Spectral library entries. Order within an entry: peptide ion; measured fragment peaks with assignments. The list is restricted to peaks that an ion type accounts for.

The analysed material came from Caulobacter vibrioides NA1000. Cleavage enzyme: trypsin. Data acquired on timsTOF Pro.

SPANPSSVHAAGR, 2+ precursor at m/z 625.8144
353.1395 → 4 b4-NH3
370.1737 → 6 b4
374.2123 → 4 y4
441.2277 → 5 y9^2
450.1970 → 4 b5-NH3
498.2549 → 5 y10^2
511.2759 → 5 y5
582.3008 → 14 y12^2
617.3138 → 10 precursor-NH3^2
697.3694 → 8 y7
881.4578 → 46 y9
995.5100 → 9 y10
1066.5348 → 3 y11
1250.6221 → 100 precursor
Probability: 0.99

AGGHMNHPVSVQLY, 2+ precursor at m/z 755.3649
295.1622 → 5 y2
405.2121 → 6 y3-H2O
494.7175 → 3 b10^2
511.2818 → 4 int(PVSVQ)
535.2509 → 7 b11-H2O^2
544.2570 → 14 b11^2
594.2894 → 7 y10^2
599.7770 → 4 b12-NH3^2
608.2848 → 63 b12^2
624.3675 → 3 int(PVSVQL)
656.3141 → 3 b13-NH3^2
677.2914 → 3 a7
705.2856 → 17 b7
901.4052 → 10 b9
1215.5629 → 100 b12
1328.6440 → 50 b13
1509.7250 → 82 precursor
Probability: 0.99

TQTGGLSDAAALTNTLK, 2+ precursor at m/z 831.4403
388.1775 → 2 b4
427.1951 → 5 b5-H2O
475.2867 → 3 y4
530.2923 → 4 a6
540.2700 → 3 b6-H2O
558.2828 → 6 b6
576.3339 → 7 y5
645.3182 → 7 b7
689.4163 → 12 y6
760.3386 → 4 b8
760.4575 → 12 y7
822.4291 → 19 precursor-H2O^2
902.5299 → 6 y9
955.4429 → 2 b11-H2O
973.4523 → 2 b11
1017.5572 → 6 y10
1104.5868 → 17 y11
1331.7156 → 10 y14
1432.7604 → 20 y15
1661.8669 → 100 precursor
Probability: 0.99

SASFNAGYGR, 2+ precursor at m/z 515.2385
246.1055 → 24 b3
375.1668 → 20 b4-H2O
427.2048 → 19 y8-H2O^2
436.2030 → 29 y8^2
452.2285 → 14 y4
523.2632 → 9 y5
637.3022 → 100 y6
767.3411 → 10 y7-NH3
784.3782 → 36 y7
871.3993 → 87 y8
Probability: 0.99

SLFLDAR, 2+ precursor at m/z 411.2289
246.1575 → 33 y2
344.1619 → 2 y3-NH3
361.1880 → 4 y3
474.2663 → 33 y4
604.3031 → 4 y5-NH3
621.3329 → 100 y5
734.4072 → 5 y6
Probability: 0.99

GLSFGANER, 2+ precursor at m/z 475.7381
304.1569 → 2 y2
347.1629 → 4 y6^2
381.6775 → 1 y7-H2O^2
382.1757 → 2 y7-NH3^2
401.1761 → 4 y3-NH3
418.2019 → 2 y3
489.2422 → 7 y4
546.2619 → 100 y5
676.3065 → 2 y6-NH3
693.3298 → 50 y6
762.3534 → 6 y7-H2O
780.3620 → 46 y7
Probability: 0.99